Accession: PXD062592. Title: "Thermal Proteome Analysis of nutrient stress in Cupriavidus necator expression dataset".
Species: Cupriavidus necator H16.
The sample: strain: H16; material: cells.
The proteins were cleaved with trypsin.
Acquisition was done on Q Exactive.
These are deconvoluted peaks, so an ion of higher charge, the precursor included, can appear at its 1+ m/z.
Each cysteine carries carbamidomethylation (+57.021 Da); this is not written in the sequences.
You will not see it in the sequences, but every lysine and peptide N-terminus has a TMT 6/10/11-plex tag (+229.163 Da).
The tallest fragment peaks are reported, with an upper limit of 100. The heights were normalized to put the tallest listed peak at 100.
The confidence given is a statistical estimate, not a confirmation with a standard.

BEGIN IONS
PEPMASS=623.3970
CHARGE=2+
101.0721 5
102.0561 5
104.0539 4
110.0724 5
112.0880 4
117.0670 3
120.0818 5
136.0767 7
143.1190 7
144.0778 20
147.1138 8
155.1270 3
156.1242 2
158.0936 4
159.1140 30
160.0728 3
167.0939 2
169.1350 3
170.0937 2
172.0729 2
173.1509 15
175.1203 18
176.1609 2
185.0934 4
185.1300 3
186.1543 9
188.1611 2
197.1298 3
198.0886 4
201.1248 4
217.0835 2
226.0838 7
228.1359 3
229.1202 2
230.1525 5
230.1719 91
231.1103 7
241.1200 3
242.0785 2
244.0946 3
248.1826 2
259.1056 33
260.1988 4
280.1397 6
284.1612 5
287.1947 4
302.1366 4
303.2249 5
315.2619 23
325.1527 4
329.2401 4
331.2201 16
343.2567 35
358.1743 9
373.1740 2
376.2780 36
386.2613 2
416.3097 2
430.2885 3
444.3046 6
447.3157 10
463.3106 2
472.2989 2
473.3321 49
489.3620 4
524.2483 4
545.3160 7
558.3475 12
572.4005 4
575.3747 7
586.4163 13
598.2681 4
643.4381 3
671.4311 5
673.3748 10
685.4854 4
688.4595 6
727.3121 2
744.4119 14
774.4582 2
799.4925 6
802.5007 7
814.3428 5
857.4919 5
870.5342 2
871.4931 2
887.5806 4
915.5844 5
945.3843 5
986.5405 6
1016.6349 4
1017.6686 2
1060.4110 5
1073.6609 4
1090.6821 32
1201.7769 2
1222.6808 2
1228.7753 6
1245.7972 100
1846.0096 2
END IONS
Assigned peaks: 376.2780 is y(1) | 447.3157 is y(2) | 575.3747 is y(3) | 688.4595 is y(4) | 802.5007 is y(5) | 915.5844 is y(6) | 331.2201 is b(1) | 444.3046 is b(2) | 558.3475 is b(3) | 671.4311 is b(4) | 799.4925 is b(5) | 870.5342 is b(6) | 430.2885 is y(2)-NH3 | 303.2249 is a(1) | 416.3097 is a(2) | 643.4381 is a(4) | 1245.7972 is parent | 101.0721 is Imm-Q | 230.1719 is intact tag
Rank 1: TINLQAK
Confidence in the match: 90%
Mods: only the fixed ones
Error: -5.1 ppm
Matched intensity: 37%
Cleavages seen: 6 of 6
Cleavage: one end was not made by the enzyme
Order not shown by the fragments: none